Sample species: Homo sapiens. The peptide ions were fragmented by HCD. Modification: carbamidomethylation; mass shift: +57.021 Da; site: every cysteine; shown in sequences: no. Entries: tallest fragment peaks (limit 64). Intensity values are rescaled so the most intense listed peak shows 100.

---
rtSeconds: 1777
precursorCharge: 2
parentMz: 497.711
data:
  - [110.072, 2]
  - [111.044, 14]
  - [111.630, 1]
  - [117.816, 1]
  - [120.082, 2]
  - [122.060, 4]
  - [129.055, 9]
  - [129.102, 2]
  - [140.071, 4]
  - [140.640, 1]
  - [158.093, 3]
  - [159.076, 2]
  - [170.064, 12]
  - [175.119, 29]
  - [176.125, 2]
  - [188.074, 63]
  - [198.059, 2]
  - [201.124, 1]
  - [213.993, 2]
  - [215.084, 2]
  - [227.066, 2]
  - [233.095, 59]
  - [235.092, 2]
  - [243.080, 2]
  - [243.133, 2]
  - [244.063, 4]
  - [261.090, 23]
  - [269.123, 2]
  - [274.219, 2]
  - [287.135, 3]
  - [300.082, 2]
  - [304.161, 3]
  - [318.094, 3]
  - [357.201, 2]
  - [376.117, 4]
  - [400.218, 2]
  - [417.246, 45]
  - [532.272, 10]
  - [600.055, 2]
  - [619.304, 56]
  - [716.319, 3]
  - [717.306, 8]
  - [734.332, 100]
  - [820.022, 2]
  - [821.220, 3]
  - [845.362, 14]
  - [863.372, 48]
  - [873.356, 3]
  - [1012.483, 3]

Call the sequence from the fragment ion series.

The precursor ion at m/z 497.711 carries charge 2+, so its neutral mass is 993.407 Da.

y series, read from the C-terminus, starting from water plus a proton (19.018):
y1 175.119: +156.101 = R
y2 304.161: +129.042 = E
y3 417.246: +113.085 = L/I
y4 532.272: +115.026 = D
y5 619.304: +87.032 = S
y6 734.332: +115.028 = D
y7 863.372: +129.040 = E
MH+ - last y ion: 131.04 = M

b ladder as read from the N-terminus, with a proton (1.007) as the base:
b2 261.090: +260.083 = a gap (could be E + M, in either order)
b3 376.117: +115.027 = D

The assignment is MEDSDLER, and calculation gives its mass as 993.407 Da. The steps do not tell L from I, so the letters chosen there are not shown by the ladders.

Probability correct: 99%
What each peak is: y1-NH3 = 158.09, y1 = 175.12, y1 M+1 = 176.13, a2 = 233.10, b2-H2O = 243.08, LE internal = 243.13, b2 = 261.09, y2-NH3 = 287.14, DSD-H2O internal = 300.08, y2 = 304.16, DSD internal = 318.09, b3 = 376.12, y3-NH3 = 400.22, y3 = 417.25, y4 = 532.27, y5 = 619.30, y6-H2O = 716.32, y6-NH3 = 717.31, y6 = 734.33, y7-H2O = 845.36, y7 = 863.37